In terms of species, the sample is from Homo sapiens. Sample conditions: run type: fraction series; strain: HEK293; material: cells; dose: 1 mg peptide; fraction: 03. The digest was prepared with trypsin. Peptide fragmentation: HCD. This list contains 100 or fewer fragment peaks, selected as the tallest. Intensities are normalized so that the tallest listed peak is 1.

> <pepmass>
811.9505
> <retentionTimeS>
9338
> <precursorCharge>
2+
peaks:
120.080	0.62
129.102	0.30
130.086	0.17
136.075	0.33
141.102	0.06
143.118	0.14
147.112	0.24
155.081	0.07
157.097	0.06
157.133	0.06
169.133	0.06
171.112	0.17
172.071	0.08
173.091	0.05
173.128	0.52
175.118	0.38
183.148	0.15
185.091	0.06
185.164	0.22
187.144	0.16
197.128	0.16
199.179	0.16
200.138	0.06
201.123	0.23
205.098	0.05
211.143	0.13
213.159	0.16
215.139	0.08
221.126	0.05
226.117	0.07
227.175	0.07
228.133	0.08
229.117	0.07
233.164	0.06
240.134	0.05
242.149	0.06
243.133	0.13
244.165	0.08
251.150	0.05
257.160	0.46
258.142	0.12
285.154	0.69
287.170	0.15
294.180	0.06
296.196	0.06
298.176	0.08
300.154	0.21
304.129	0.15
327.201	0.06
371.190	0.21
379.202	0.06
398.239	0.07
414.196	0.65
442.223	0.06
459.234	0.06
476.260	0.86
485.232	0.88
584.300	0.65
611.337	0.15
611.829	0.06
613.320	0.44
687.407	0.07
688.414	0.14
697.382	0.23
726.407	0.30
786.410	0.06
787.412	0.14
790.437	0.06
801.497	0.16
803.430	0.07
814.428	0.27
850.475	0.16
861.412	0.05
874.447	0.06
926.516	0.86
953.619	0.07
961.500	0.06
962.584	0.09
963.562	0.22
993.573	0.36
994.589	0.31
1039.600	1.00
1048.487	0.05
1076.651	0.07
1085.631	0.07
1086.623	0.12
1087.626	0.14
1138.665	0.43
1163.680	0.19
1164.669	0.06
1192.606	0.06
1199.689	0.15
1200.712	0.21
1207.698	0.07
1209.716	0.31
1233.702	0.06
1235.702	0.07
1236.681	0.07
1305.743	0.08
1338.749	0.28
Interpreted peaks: 120.080: imm. F; 143.118: GI-CO internal; 155.081: PG internal; 171.112: GI internal; 172.071: b2; 173.128: LS-CO internal; 175.118: y1; 185.164: VL-CO internal; 199.179: LL-CO internal; 201.123: LS internal; 205.098: GF internal; 213.159: VL internal; 215.139: IE-CO internal; 227.175: LL internal; 243.133: IE internal; 251.150: LH internal; 257.160: a3; 285.154: b3; 300.154: GIE internal; 371.190: GIEA internal; 379.202: y3; 414.196: b4; 459.234: y4-NH3; 476.260: y4; 485.232: b5; 584.300: b6; 613.320: y5; 697.382: b7; 726.407: y6; 803.430: parent-NH3^2; 926.516: y8; 1039.600: y9; 1138.665: y10; 1209.716: y11; 1338.749: y12
Putative peptide: [+43.0058]-AGIEAVLLSLHPGFR
How sure: very strong
Modifications: carbamylation on the N-terminus
Cleavages seen: 11 of 14
Species: Homo sapiens
Precursor neutral mass: 1621.886 Da